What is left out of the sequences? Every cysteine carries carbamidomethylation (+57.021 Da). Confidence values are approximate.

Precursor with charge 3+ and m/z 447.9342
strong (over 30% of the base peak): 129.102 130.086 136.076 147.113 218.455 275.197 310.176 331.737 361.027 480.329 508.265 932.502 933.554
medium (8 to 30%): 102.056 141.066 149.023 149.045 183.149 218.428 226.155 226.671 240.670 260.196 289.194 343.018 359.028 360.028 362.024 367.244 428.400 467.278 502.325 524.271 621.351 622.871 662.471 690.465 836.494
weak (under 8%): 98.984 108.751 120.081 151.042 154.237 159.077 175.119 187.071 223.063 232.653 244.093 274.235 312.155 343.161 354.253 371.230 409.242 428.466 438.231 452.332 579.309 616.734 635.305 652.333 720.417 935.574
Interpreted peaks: no assignments
Peptide call: no reliable match

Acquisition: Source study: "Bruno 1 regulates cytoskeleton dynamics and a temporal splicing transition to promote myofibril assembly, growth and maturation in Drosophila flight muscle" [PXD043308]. Sample source (organism): Drosophila melanogaster. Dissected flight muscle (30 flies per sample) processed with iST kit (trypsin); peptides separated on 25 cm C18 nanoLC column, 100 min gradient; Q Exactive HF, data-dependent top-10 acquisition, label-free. Sample conditions: material: flight muscle. The protease used was trypsin. Spectra were recorded on Q Exactive HF using HCD fragmentation.